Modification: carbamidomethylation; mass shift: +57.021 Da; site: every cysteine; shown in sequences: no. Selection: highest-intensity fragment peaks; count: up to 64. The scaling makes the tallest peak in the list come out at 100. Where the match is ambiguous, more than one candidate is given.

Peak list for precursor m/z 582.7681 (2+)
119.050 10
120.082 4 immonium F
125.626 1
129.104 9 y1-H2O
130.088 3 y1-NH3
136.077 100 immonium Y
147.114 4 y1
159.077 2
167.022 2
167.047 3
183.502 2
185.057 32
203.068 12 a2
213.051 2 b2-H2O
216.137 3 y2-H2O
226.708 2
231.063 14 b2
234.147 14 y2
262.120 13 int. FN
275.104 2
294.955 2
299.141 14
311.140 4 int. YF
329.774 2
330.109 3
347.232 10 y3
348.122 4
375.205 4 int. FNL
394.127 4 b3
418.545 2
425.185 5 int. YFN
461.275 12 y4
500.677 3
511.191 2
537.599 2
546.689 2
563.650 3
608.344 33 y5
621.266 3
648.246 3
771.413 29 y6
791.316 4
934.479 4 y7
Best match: DDYYFNLSK
How sure: 0.99
Modifications: none
Intensity explained: 73%
Backbone bonds with an ion: 7 of 8
Organism: Homo sapiens
Neutral mass: 1163.522 Da
Stretches of unproven order: none

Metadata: Biological source: Homo sapiens. MS/MS fragmentation: HCD.